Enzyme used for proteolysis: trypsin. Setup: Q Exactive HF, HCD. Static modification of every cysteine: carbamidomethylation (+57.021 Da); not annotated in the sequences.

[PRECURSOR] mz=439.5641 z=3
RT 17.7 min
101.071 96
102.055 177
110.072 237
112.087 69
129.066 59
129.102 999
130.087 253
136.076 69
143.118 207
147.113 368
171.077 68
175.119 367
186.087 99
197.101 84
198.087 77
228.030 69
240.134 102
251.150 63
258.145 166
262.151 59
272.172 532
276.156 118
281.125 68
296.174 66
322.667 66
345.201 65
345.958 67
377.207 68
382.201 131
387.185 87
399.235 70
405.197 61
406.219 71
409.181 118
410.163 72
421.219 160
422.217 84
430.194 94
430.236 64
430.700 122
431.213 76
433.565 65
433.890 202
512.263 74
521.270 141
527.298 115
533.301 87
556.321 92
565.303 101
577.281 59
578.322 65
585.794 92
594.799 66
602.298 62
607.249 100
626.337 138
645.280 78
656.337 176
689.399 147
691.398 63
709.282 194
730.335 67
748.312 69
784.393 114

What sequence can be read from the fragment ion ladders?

The precursor sits at m/z 439.5641 with charge 3+, so the neutral mass is 1315.670 Da.

y series, read from the C-terminus, starting from water plus a proton (19.018):
y1 147.113: +128.095 = K
y2 276.156: +129.043 = E
y3 405.197: +129.041 = E
y4 533.301: +128.104 = K
Going from the last y ion to the whole peptide (MH+): 783.38 = a gap, not read here

Reading the b ions from the N-terminus, with a proton (1.007) as the start:
b? 399.235: +398.228 = a gap, not read here
b? 527.298: +128.063 = Q
b? 656.337: +129.039 = E
b? 784.393: +128.056 = Q

Reading, N- to C-terminus: <gap 398.228>QEQKEEK (unresolved stretches are given as masses).

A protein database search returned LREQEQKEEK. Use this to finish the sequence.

398.228: LRE, 398.228 by calculation
Peptide mass: 1315.673 Da (calculated).

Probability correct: 99%
Peak identities: Imm-Q at 101.071 | Imm-E at 102.055 | Imm-R-NH3 at 112.087 | y1-H2O at 129.102 | y1-NH3 at 130.087 | y1 at 147.113 | y2-H2O at 258.145 | y2 at 276.156 | y5-NH3²⁺ at 322.667 | y3-H2O at 387.185 | b3 at 399.235 | y3 at 405.197 | prec-H2O³⁺ at 433.565 | prec-NH3³⁺ at 433.890 | b8-H2O²⁺ at 512.263 | b8²⁺ at 521.270 | b4 at 527.298 | y4 at 533.301 | b9-NH3²⁺ at 577.281 | b9²⁺ at 585.794 | y9²⁺ at 602.298 | b5 at 656.337 | b6 at 784.393